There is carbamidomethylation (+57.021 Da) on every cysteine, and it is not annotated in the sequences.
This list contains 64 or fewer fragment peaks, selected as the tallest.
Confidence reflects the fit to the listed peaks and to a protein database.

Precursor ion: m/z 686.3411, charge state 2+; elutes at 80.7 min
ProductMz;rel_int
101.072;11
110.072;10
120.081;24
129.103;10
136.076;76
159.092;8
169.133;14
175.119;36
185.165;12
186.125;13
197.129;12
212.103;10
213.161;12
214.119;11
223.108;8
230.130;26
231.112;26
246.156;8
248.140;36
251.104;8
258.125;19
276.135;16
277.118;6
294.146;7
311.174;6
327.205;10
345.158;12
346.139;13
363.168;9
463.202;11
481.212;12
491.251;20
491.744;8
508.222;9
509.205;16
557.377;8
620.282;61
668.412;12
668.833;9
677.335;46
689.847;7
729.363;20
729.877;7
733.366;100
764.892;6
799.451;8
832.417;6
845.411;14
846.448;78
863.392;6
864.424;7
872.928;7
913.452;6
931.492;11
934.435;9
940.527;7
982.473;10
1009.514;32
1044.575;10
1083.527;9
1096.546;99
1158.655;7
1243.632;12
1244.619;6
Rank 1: QFSYLIENMAR
Conf.: 99%
Chemical formula: C61H94N16O18S
Explained intensity: 62%
Cleavages seen: 7 of 10
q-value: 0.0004
Protein's organism: Homo sapiens
Observed mass: 1370.668 Da
Order not fixed by the main ion series: Q1-F2, E7-M9
Identified fragments: a_1 = 101.072; imm F = 120.081; imm Y = 136.076; y_1 = 175.119; int. SY-CO = 223.108; y_2 = 246.156; a_2 = 248.140; int. SY = 251.104; b_2-H2O = 258.125; b_2 = 276.135; b_3-H2O = 345.158; b_3-NH3 = 346.139; b_3 = 363.168; b_4-H2O = 508.222; b_4-NH3 = 509.205; y_5 = 620.282; p-H2O(2+) = 677.335; y_6 = 733.366; y_7 = 846.448; y_8 = 1009.514; y_9 = 1096.546

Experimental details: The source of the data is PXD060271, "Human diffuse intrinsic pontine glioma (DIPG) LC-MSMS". The sample was prepared from Homo sapiens. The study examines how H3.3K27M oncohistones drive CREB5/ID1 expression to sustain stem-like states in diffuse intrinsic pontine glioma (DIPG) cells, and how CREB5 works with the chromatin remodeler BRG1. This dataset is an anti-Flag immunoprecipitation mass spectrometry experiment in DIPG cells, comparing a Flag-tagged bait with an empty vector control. The protein sample was treated with trypsin for digestion. Recorded with HCD fragmentation (instrument: Q Exactive HF).